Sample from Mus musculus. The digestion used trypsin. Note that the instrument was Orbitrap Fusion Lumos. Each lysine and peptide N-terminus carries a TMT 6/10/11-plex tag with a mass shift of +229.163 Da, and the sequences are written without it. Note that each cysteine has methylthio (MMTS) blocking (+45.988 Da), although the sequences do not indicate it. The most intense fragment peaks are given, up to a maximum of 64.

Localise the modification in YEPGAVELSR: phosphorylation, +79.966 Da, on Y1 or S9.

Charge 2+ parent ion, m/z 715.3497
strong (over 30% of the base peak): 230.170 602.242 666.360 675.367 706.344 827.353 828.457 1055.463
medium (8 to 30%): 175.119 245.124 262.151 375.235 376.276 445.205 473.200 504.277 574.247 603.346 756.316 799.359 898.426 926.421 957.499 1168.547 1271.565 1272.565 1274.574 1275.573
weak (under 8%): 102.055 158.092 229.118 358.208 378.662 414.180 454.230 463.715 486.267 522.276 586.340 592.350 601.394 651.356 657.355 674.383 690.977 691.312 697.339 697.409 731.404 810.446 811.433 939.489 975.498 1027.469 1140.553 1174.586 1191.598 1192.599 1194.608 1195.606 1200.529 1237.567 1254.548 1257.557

Y[Phospho]EPGAVELSR, modified at Y1. For b2 at 602.242, b5 at 827.353 and b7 at 1055.463, Y1 gives a match and placement on S9 gives none.

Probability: 0.99
Labelled peaks:
102.055	imm. E
158.092	y1-NH3
175.119	y1
229.118	int(VE)
230.170	cleaved tag
245.124	y2-NH3
262.151	y2
358.208	y3-NH3
375.235	y3
445.205	a1
454.230	int(PGAVE)
473.200	b1
486.267	y4-H2O
504.277	y4
574.247	a2
602.242	b2
603.346	y5
657.355	y6-NH3
666.360	prec-H3PO4++
674.383	y6
706.344	prec-H2O++
731.404	y7
756.316	b4
799.359	a5
810.446	y8-H2O
811.433	y8-NH3
827.353	b5
828.457	y8
898.426	a6
926.421	b6
939.489	y9-H2O
957.499	y9
1027.469	a7
1055.463	b7
1140.553	a8
1168.547	b8
1237.567	b9-H2O